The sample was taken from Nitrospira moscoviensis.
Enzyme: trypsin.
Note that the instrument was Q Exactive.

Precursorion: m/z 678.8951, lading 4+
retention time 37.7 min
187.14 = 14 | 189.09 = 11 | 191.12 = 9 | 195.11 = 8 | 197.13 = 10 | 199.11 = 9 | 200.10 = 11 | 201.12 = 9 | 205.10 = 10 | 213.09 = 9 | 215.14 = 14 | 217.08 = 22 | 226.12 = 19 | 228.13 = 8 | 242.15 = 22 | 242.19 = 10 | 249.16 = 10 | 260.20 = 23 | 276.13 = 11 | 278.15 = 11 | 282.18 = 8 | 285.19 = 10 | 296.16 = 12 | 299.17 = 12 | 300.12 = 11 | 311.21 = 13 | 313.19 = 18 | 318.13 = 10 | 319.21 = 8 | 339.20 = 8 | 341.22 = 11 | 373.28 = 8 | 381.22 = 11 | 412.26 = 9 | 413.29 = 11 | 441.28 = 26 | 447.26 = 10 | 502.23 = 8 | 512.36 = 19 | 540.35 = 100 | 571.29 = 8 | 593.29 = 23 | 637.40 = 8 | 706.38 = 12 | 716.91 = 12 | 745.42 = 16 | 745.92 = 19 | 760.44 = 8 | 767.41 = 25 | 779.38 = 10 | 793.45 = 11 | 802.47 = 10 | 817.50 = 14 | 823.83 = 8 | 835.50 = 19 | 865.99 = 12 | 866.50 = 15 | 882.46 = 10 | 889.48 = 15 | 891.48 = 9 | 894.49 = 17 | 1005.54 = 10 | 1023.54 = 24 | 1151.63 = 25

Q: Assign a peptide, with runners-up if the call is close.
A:
#1 KAGAIVPPTFGALGPAIKETYQELLK - 0.90

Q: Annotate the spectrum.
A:
- 540.35: b_6+
- 441.28: b_5+
- 1151.63: y_9+
- 1023.54: y_8+
- 260.20: y_2+
- 242.15: internal GAI
- 226.12: internal GPA
- 835.50: b_9+
- 745.92: y_13++ isotope
- 512.36: a_6+
- 313.19: internal AGAI
- 894.49: y_7+
- 745.42: y_13++
- 866.50: y_16++ isotope
- 817.50: b_9-H2O+
- 187.14: y_3++
- 299.17: internal GALG
- 865.99: y_16++
- 716.91: y_12++
- 296.16: internal PPT
- 278.15: internal PPT-H2O
- 276.13: internal FGA
- 413.29: a_5+
- 200.10: internal AGA
- 793.45: y_6+
- 341.22: internal GAIV
- 1005.54: y_8-H2O+
- 242.19: y_2-H2O+
- 571.29: internal PPTFGA
- 339.20: internal ALGP
- 282.18: internal PAI
- 373.28: y_3+
- 637.40: b_7+
- 319.21: b_7++

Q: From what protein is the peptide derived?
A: ATP citrate lyase, alpha subunit (aclA, A0A0K2G940), residues 295 to 320.